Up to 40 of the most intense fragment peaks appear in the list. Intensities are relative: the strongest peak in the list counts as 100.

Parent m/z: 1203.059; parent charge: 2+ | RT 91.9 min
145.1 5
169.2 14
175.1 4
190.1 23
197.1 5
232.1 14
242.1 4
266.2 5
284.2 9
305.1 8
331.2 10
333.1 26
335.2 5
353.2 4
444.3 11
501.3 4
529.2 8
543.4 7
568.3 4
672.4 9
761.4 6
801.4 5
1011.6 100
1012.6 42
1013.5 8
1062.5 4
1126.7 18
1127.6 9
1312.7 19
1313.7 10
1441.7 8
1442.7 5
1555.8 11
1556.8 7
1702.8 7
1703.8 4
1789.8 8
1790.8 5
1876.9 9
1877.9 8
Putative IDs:
1. (+57.02)-DC(+57.02)PVSSFNEWDPLEEVIVGR 70%
2. D(+57.02)C(+57.02)PVSSFNEWDPLEEVIVGR 15%
The doubt is over which residue is modified.
Neutral mass: 2404.103 Da
Peaks accounted for (first sequence):
* 1011.6 = y9
* 1012.6 = y9 isotope
* 333.1 = b2
* 1312.7 = y11
* 1126.7 = y10
* 232.1 = y2
* 444.3 = y4
* 1555.8 = y13
* 331.2 = y3
* 1313.7 = y11 isotope
* 672.4 = y6
* 1876.9 = y16
* 1127.6 = y10 isotope
* 1877.9 = y16 isotope
* 1441.7 = y12
* 529.2 = b4
* 305.1 = a2
* 1789.8 = y15
* 543.4 = y5
* 1702.8 = y14
* 1556.8 = y13 isotope
* 801.4 = y7
* 1790.8 = y15 isotope
* 145.1 = a1
* 1442.7 = y12 isotope
* 1703.8 = y14 isotope
* 175.1 = y1
* 501.3 = a4

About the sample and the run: Protein digestion was performed with trypsin. Fragment ions were generated by HCD. Fragment tolerance: 0.5 m/z.